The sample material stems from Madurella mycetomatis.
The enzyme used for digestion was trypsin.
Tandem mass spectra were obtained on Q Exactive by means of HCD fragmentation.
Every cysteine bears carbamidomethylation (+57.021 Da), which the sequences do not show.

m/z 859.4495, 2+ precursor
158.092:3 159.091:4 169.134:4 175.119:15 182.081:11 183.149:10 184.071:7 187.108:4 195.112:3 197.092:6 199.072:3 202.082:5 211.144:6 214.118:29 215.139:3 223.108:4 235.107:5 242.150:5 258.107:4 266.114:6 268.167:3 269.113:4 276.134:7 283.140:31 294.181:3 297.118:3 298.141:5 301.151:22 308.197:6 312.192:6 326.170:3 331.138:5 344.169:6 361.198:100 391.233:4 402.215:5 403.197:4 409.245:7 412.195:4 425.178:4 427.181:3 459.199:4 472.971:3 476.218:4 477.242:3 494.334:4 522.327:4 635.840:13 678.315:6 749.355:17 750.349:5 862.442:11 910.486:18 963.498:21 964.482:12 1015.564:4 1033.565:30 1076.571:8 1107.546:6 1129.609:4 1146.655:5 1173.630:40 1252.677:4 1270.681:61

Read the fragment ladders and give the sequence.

The 2+ precursor at m/z 859.4495 corresponds to a neutral mass of 1716.884 Da.

y ladder, read from the C-terminal end, beginning with water plus a proton (19.018):
y1 175.119: +156.101 = R
y2 361.198: +186.079 = W
y3 476.218: +115.020 = D
y5 678.315: +202.097 = possibly A + M, or T + T (order not shown)
y6 749.355: +71.040 = A
y7 862.442: +113.087 = L/I
y8 963.498: +101.056 = T
y9 1076.571: +113.073 = L/I
y10 1173.630: +97.059 = P
y11 1270.681: +97.051 = P
From the final y ion to the whole peptide (MH+): 447.21 = a gap, not read here

The b series is read from the N-terminus and starts from a proton (1.007):
b2 214.118: +213.111 = possibly G + R, or N + V (order not shown)
b3 301.151: +87.033 = S

Across the two ladders, b 301.151 to the complement of y 1270.681: 147.07 = F

From these steps alone: (213.111 Da)SFPPLTLA(202.097 Da)DWR. I and L are not distinguished.

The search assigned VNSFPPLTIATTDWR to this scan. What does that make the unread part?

213.111 = VN (calculated 213.111)
202.097 = TT (calculated 202.095)
Total: 1716.884 Da calculated, 1716.884 Da from the precursor.

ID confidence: very high, 99%
What each peak is: 158.092 = y1-NH3, 159.091 = immonium W, 175.119 = y1, 183.149 = internal PL-CO, 184.071 = internal NS-H2O, 195.112 = internal PP, 197.092 = b2-NH3, 202.082 = internal NS, 211.144 = internal PL, 214.118 = b2, 215.139 = internal LT, 235.107 = internal SF, 283.140 = b3-H2O, 294.181 = internal PLT-H2O, 301.151 = b3, 308.197 = internal PPL, 312.192 = internal PLT, 344.169 = y2-NH3, 361.198 = y2, 409.245 = internal PPLT, 459.199 = y3-NH3, 476.218 = y3, 522.327 = internal PPLTI, 635.840 = y11++, 678.315 = y5, 749.355 = y6, 862.442 = y7, 963.498 = y8, 1076.571 = y9, 1173.630 = y10, 1252.677 = y11-H2O, 1270.681 = y11